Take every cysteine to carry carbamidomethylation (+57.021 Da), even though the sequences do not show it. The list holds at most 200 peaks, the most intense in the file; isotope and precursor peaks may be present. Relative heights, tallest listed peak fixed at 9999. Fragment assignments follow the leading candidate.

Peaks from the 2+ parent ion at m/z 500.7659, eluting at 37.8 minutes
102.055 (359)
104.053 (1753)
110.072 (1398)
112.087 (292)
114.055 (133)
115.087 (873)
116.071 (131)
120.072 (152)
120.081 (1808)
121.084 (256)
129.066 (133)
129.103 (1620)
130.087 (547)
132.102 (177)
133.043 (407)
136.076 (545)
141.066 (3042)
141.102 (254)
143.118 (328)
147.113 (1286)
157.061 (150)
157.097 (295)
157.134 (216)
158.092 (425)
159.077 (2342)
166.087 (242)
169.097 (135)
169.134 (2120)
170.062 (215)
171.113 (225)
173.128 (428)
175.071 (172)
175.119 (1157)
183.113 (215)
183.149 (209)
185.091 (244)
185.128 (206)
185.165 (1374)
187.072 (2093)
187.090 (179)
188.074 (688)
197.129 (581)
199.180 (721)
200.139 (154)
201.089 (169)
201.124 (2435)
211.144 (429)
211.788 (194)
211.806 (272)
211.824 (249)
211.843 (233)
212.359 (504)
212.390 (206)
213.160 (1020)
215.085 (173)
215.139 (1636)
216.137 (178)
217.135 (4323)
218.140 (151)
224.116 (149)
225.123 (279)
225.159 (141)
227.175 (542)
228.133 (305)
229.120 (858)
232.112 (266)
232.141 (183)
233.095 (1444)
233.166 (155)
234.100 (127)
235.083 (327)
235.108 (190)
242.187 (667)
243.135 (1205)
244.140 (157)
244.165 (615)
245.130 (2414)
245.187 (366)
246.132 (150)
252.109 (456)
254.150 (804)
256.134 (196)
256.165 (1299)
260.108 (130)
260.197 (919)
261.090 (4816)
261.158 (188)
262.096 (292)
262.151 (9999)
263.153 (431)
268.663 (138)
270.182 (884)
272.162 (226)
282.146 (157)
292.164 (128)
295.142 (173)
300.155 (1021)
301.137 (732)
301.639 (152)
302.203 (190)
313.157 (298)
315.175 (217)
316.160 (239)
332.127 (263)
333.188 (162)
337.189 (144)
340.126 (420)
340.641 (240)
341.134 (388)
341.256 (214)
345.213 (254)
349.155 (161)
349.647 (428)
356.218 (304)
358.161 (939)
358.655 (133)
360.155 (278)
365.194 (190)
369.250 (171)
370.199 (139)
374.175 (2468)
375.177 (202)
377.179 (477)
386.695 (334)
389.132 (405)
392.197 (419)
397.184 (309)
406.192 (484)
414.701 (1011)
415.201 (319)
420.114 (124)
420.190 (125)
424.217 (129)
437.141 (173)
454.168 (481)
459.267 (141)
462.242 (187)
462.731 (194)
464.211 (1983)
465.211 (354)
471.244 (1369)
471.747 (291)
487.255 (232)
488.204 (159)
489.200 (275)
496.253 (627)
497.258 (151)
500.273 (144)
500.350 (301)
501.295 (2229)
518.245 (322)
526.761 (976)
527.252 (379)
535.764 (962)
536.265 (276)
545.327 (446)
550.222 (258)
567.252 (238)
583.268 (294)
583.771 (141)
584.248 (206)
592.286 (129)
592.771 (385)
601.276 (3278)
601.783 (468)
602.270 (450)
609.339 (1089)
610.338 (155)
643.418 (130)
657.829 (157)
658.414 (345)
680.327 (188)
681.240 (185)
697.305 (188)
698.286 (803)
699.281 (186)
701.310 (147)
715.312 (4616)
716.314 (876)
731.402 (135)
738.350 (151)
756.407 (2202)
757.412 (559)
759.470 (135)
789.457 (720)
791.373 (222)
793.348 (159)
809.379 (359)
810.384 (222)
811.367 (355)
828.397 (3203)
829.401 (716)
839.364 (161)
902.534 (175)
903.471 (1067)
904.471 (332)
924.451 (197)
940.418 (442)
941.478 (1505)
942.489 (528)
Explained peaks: 175.12 y1, 232.14 y2, 333.19 y3, 496.25 y4, 609.34 y5, 756.41 y6, 903.47 y7, 245.13 b2, 392.20 b3, 158.09 y1-NH3, 315.18 y3-H2O, 316.16 y3-NH3, 370.20 y6-NH3^2+, 217.14 a2, 112.09 Imm-R-NH3, 120.08 Imm-F, 136.08 Imm-Y, 121.08 Imm-F isotope, 218.14 a2 isotope, 246.13 b2 isotope, 497.26 y4 isotope, 610.34 y5 isotope, 757.41 y6 isotope, 904.47 y7 isotope
Candidate: PFFLYTGR [moderate, 70%]

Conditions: The sample originates from Saccharomyces cerevisiae. The sample: material: affinity-purified protein complexes from cell lysate; medium: YPD rich medium; time: grown to OD600 1.0; extract: anti-FLAG or IgG bead affinity purification, on-bead trypsin digest. The sample was digested using trypsin. The mass spectrometer used was Q Exactive HF, with HCD as the fragmentation method.